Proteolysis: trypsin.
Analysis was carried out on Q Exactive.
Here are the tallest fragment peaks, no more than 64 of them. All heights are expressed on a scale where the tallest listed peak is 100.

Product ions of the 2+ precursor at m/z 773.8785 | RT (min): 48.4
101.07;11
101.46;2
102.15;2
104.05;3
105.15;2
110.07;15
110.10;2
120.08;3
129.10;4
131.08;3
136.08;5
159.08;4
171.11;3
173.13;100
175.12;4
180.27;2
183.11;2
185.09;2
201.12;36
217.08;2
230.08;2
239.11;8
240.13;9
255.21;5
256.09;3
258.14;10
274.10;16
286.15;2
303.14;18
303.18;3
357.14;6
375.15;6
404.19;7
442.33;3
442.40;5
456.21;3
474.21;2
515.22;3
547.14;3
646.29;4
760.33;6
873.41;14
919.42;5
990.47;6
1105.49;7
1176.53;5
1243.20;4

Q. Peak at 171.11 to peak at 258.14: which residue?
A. Subtraction gives 87.03, which matches the residue mass of serine (S) (87.03).

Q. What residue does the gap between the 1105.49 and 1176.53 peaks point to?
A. Spacing 71.04 -> alanine (A), residue mass 71.04.

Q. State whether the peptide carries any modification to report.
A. No, none.

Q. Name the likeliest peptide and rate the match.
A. LGSLADAEMQEVQR 99%

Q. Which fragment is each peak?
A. y1 175.12 | y2 303.18 | y7 919.42 | y8 990.47 | y9 1105.49 | y10 1176.53 | b2 171.11 | b3 258.14 | y2-17 286.15 | b3-18 240.13 | imm(Q) 101.07 | imm(M) 104.05

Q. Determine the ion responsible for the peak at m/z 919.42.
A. The signal at m/z 919.42 is annotated y7: the last 7 residues (EMQEVQR), charge 1+.

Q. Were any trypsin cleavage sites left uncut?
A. Missed sites: 0.

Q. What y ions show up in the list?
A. y1, y2, y7, y8, y9 and y10.